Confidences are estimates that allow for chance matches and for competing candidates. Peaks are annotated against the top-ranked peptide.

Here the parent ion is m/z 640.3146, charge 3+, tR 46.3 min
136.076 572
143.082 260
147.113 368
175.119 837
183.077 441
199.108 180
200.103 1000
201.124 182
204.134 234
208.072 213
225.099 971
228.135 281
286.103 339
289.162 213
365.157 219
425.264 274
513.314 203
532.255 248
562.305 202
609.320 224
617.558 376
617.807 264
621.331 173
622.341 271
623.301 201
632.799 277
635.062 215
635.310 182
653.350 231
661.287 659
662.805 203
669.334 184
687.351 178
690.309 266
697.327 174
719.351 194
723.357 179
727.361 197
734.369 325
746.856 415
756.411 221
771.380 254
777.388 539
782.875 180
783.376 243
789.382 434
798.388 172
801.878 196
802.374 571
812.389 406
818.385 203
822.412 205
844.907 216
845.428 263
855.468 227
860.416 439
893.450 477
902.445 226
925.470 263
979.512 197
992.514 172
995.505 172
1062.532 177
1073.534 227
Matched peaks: y1 at 175.119, y3 at 425.264, y5 at 669.334, y6 at 812.389, y7 at 925.470, y8 at 1062.532, y10(2+) at 632.799, y11(2+) at 690.309, y12(2+) at 746.856, y14(2+) at 860.416, b2 at 200.103, y13-H2O(2+) at 801.878, y13-NH3(2+) at 802.374, b2-NH3 at 183.077
First choice: AQVQLDSDHLE(+14.02)EDIHR (0.85); or none of these (0.15)
Molecular formula: C80H127N25O30 | Precursor mass error: +2.0 ppm | Matched intensity: 30% | Cleavages seen: 10 of 15 | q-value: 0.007 | Measured neutral mass: 1917.922 Da

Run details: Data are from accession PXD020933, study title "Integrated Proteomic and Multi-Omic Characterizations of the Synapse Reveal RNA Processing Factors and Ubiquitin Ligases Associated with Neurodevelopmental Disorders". Species listed for the study: Homo sapiens and Mus musculus. Experimental condition: strain: hiPSC-derived induced neurons; material: induced neurons; time: 3 weeks; extract: postsynaptic density fraction. Digestion was done with trypsin. These are HCD spectra acquired on Q Exactive.